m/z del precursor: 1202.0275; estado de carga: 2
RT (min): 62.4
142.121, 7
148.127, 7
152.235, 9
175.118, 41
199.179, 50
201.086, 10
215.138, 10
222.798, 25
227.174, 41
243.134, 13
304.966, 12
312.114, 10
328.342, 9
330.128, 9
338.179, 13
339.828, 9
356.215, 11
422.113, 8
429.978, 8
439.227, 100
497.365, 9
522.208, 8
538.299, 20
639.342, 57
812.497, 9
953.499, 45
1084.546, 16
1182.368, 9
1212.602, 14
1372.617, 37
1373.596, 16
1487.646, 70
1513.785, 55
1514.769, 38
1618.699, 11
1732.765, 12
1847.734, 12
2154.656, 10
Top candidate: LIEAEDNMN[Deamidated]C[Carbamidomethyl]QMSNITVTYR (very high, 99%)
Molecular formula: C98H159N27O37S3; Share of listed intensity explained: 69%; Cleavages seen: 14 of 19; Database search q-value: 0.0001; Organism: Mus musculus; Order not shown by the fragments: A4-D6, S13-I15
Peak identities:
175.118: y1
199.179: a2
201.086: internal-EA
215.138: internal-IT
227.174: b2
243.134: internal-IE
330.128: internal-EAE
338.179: y2
356.215: b3
439.227: y3
538.299: y4
639.342: y5
953.499: y8
1084.546: y9
1212.602: y10
1372.617: y11
1487.646: y12
1618.699: y13
1732.765: y14
1847.734: b16-H2O

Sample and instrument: organism=Mus musculus. The sample: material: male germ cells; fraction: fraction 1. Enzyme: trypsin. The instrument in this experiment was Q Exactive HF; ions were fragmented by HCD.